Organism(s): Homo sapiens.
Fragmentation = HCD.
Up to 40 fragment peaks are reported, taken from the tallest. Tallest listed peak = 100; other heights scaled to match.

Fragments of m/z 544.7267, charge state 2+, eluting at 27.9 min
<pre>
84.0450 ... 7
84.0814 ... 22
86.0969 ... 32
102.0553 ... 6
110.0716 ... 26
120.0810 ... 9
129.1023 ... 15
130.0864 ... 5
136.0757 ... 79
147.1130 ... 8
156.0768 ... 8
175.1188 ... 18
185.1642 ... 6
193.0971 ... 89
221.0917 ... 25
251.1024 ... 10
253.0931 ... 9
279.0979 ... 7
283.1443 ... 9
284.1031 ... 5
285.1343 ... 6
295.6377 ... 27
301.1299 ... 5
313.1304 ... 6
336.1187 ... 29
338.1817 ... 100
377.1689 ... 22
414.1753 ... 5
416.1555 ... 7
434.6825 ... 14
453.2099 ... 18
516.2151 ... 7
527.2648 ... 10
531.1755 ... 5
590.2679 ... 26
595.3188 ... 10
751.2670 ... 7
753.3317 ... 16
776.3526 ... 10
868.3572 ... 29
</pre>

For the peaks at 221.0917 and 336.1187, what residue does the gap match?
Gap 115.0270: aspartate (D), residue mass 115.0269.

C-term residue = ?
Arginine (R).

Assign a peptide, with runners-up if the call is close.
GYDYHN(deam)YR
Conf.: 99%

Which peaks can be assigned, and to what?
ion	m/z
imm H	110.07
imm Y	136.08
y(1)	175.12
a(2)	193.10
b(2)	221.09
internal-YD-CO	251.10
internal-HN(deam)	253.09
internal-YD	279.10
y(4)^2	295.64
internal-YH	301.13
b(3)	336.12
y(2)	338.18
y(5)^2	377.17
internal-DYH	416.16
y(6)^2	434.68
y(3)	453.21
y(7)^2	516.22
y(4)	590.27
b(6)	751.27
y(5)	753.33
y(6)	868.36